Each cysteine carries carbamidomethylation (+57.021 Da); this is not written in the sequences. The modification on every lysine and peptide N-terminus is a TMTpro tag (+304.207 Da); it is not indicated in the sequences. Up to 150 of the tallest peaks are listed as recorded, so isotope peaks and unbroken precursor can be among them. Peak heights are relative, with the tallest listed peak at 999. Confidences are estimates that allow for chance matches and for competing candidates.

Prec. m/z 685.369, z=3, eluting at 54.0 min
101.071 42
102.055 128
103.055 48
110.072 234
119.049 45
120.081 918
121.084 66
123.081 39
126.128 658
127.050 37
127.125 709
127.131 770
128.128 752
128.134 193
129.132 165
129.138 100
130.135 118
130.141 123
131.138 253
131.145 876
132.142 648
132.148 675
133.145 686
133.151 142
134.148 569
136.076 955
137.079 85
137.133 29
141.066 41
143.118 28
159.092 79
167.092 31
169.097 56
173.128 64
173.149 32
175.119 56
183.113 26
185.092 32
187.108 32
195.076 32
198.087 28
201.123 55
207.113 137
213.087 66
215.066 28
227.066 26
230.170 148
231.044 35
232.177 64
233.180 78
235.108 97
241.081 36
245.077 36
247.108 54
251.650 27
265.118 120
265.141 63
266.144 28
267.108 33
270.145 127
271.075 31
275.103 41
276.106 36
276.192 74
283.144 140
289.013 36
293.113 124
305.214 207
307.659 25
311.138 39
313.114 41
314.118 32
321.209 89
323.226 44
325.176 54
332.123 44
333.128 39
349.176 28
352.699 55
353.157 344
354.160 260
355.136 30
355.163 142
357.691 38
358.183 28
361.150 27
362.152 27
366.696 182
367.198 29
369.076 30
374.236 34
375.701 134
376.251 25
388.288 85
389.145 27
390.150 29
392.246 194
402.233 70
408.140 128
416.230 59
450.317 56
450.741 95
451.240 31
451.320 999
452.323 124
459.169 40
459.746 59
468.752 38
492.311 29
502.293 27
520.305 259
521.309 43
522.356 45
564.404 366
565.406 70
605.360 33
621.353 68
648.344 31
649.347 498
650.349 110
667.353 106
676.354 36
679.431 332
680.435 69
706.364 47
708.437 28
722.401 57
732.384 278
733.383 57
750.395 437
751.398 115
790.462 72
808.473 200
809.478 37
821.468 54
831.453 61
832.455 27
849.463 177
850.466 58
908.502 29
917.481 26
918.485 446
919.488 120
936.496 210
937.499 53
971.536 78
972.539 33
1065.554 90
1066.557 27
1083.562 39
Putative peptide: SQETVSFYEDLK - almost certain
Modified residues: only the fixed ones
Intensity explained: 79%
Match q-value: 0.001
Source protein: Multiple inositol polyphosphate phosphatase 1 (MINPP1, Q9UNW1)
Location: 448-459
Organism: Homo sapiens
Measured neutral mass: 2053.085 Da
Cleavage: one end was not made by the enzyme
Residues whose order the peaks leave open: none
Annotated peaks: Q immonium = 101.071; E immonium = 102.055; F immonium = 120.081; F immonium 13C = 121.084; tag reporter = 126.128; tag reporter = 127.125; tag reporter = 127.131; tag reporter = 128.128; tag reporter = 128.134; tag reporter = 129.132; tag reporter = 129.138; tag reporter = 130.135; tag reporter = 130.141; tag reporter = 131.138; tag reporter = 131.145; tag reporter = 132.142; tag reporter = 132.148; tag reporter = 133.145; tag reporter = 133.151; tag reporter = 134.148; Y immonium = 136.076; Y immonium 13C = 137.079; internal VS-H2O = 169.097; internal TV-CO = 173.128; internal TV-H2O = 183.113; internal VS = 187.108; internal TV = 201.123; internal SF-CO = 207.113; internal ED-H2O = 227.066; internal SF = 235.108; internal ED = 245.077; internal YE-CO = 265.118; internal YE-H2O = 275.103; internal FY-CO = 283.144; internal YE = 293.113; intact tag = 305.214; internal FY = 311.138; b1 = 392.246; internal YED = 408.140; y1 = 451.320; y1 13C = 452.323; a2 = 492.311; b2-H2O = 502.293; b2 = 520.305; b2 13C = 521.309; y2 = 564.404; y2 13C = 565.406; a3 = 621.353; b3 = 649.347; b3 13C = 650.349; y3 = 679.431; y3 13C = 680.435; a4 = 722.401; b4-H2O = 732.384; b4-H2O 13C = 733.383; b4 = 750.395; b4 13C = 751.398; y4-H2O = 790.462; y4 = 808.473; y4 13C = 809.478; a5 = 821.468; b5-H2O = 831.453; b5-H2O 13C = 832.455; b5 = 849.463; b5 13C = 850.466; a6 = 908.502; b6-H2O = 918.485; b6-H2O 13C = 919.488; b6 = 936.496; b6 13C = 937.499; y5 = 971.536; y5 13C = 972.539; b7-H2O = 1065.554; b7-H2O 13C = 1066.557; b7 = 1083.562

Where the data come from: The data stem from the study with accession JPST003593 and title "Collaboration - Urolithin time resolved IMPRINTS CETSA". Organism of origin: Homo sapiens. Experimental condition: strain: HEK293; material: cells; fraction: 8. Protease for the digest: trypsin. Data were collected with HCD fragmentation on Q Exactive.